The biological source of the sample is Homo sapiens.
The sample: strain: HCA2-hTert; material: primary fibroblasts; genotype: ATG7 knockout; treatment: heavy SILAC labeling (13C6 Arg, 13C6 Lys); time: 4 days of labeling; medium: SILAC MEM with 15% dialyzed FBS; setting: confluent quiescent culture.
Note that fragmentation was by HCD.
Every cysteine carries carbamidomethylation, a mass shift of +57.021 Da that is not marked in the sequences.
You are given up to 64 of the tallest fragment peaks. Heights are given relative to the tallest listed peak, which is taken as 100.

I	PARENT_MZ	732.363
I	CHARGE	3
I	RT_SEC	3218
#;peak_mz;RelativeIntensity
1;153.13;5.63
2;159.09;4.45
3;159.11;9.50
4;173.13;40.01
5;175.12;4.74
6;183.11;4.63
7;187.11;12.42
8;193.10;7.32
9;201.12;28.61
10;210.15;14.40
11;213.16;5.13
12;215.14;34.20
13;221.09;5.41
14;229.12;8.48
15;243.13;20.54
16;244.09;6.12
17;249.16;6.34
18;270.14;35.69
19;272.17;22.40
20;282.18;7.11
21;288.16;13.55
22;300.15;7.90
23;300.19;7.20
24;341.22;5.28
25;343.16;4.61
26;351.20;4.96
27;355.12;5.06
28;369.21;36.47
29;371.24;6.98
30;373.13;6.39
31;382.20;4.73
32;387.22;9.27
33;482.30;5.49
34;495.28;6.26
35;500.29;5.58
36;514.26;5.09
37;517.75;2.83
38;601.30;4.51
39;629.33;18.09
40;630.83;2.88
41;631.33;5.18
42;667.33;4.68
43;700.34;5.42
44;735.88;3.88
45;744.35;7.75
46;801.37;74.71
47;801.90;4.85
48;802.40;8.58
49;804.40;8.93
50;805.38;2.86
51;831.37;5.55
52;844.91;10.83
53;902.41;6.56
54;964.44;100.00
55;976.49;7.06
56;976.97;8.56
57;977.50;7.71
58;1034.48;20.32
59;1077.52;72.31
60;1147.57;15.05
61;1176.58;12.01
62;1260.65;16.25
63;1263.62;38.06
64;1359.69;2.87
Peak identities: y1 +R = 175.12; y2 +P = 272.17; y3 +V = 371.24; y4 +E = 500.29; y5 +E = 629.33; y6 +D = 744.35; y7 +G = 801.37; y8 +Y = 964.44; y9 +L = 1077.52; y10 +V = 1176.58; y11 +S = 1263.62; internal SV-CO = 159.11; internal SI-CO = 173.13; internal SI-H2O = 183.11; internal SV = 187.11; internal YG-CO = 193.10; internal SI = 201.12; internal VL = 213.16; internal YG = 221.09; internal EV = 229.12; internal SIS-H2O = 270.14; internal ISV-H2O = 282.18; internal SIS = 288.16; internal ISV = 300.19; internal SISV = 387.22
Match: (+42.01)-SREGPYSISVLYGDEEVPR
Match confidence: 90%
Other candidates: none
Elemental formula: C96H147N25O34; Matched intensity: 62%; Bond coverage: 11 of 18; Source protein: Filamin-A (FLNA, P21333); Residues: 1514-1532; Taxon: Homo sapiens